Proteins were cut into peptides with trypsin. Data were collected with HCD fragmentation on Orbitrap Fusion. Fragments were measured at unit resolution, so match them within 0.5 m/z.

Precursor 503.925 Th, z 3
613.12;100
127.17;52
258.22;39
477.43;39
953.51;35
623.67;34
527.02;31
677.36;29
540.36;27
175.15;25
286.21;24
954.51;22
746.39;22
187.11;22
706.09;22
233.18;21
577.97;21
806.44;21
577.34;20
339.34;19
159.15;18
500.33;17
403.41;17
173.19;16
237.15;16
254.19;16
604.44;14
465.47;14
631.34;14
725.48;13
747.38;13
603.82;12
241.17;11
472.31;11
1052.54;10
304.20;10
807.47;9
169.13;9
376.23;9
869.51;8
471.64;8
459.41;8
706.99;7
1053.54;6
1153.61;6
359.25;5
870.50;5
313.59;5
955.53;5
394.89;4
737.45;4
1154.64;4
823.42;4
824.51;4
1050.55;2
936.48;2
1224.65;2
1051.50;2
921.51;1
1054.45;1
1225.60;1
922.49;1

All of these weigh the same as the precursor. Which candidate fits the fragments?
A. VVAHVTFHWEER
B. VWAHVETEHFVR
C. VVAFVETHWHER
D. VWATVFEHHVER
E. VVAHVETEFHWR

D = VWATVFEHHVER. Matched b and y ions: 4 for A, 10 for B, 5 for C, 18 for D and 2 for E.

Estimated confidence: near certain, 99%
Marked peaks: 159.15 = immonium W | 175.15 = y1 | 258.22 = a2 | 286.21 = b2 | 304.20 = y2 | 339.34 = y5^2 or b3-H2O | 394.89 = y6-H2O^2 | 477.43 = y7^2 | 527.02 = y8^2 | 540.36 = y4 | 577.34 = y9^2 | 603.82 = b10^2 or y10-H2O^2 | 613.12 = y10^2 | 677.36 = y5 | 706.09 = y11^2 | 806.44 = y6 | 807.47 = y6 iso1 | 936.48 = y7-NH3 | 953.51 = y7 | 954.51 = y7 iso1 | 1052.54 = y8 | 1053.54 = y8 iso1 | 1153.61 = y9 | 1154.64 = y9 iso1 | 1224.65 = y10 | 1225.60 = y10 iso1